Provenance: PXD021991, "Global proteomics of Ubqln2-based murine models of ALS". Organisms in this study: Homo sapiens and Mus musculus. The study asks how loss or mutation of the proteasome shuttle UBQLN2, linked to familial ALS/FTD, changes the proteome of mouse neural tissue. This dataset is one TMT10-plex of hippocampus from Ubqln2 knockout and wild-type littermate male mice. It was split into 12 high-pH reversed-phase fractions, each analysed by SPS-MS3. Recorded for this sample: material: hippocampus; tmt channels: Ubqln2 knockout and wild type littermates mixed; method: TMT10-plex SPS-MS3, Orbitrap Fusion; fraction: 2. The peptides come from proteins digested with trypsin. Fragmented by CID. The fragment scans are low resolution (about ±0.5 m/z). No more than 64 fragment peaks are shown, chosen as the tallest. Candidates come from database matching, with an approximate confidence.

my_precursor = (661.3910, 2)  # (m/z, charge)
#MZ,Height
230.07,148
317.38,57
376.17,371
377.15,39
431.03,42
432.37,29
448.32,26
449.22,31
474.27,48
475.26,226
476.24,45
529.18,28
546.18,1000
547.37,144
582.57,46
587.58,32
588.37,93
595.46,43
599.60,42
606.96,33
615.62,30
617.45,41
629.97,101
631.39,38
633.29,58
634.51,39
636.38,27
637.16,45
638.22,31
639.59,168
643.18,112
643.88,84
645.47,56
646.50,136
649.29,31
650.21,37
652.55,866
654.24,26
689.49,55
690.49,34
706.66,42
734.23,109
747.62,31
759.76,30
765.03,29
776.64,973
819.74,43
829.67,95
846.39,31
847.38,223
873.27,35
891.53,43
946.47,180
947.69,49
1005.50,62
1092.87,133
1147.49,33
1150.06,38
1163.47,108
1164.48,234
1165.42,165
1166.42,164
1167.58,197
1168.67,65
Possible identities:
1. [TMT6plex]-SNDSTIVK[TMT6plex] 99%
Modified residues: a TMT 6/10/11-plex tag on the N-terminus and a TMT 6/10/11-plex tag on K8; Molecular formula: C51[13C]8H102N12[15N]2O19; Calculated monoisotopic mass: 1320.7655 Da; Precursor mass error: +1.5 ppm; Share of listed intensity explained: 59%; Bond coverage: 7 of 7; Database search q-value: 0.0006; Protein: Dedicator of cytokinesis protein 10 (Dock10, Q8BZN6); Protein positions: 977-984; Protein's organism: Mus musculus; Neutral mass: 1320.767 Da; Residues whose order the peaks leave open: none
Assignments: 376.17 is y1 | 377.15 is y1 isotope | 475.26 is y2 | 476.24 is y2 isotope | 529.18 is b3-NH3 | 546.18 is b3 | 547.37 is b3 isotope | 588.37 is y3 | 633.29 is b4 | 652.55 is precursor-H2O++ | 689.49 is y4 | 734.23 is b5 | 776.64 is y5 | 847.38 is b6 | 891.53 is y6 | 946.47 is b7 | 1005.50 is y7